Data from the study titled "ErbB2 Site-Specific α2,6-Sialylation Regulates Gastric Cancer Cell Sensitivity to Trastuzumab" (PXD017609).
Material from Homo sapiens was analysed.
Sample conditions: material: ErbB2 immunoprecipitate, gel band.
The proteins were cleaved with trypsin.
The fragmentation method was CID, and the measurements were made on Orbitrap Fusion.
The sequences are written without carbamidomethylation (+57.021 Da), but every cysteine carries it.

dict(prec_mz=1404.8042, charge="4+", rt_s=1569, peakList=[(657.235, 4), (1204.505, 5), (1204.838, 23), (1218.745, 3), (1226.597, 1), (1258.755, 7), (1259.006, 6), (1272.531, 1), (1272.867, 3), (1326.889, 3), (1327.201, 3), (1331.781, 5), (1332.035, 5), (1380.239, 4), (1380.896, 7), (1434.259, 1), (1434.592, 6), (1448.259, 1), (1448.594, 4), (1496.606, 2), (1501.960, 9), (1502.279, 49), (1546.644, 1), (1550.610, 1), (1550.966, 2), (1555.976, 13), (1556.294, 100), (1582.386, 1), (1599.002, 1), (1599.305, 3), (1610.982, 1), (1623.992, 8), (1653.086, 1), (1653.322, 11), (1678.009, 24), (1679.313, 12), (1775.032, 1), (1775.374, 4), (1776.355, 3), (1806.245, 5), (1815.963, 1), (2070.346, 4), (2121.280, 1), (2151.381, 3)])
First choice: unassigned
Observed mass: 5615.188 Da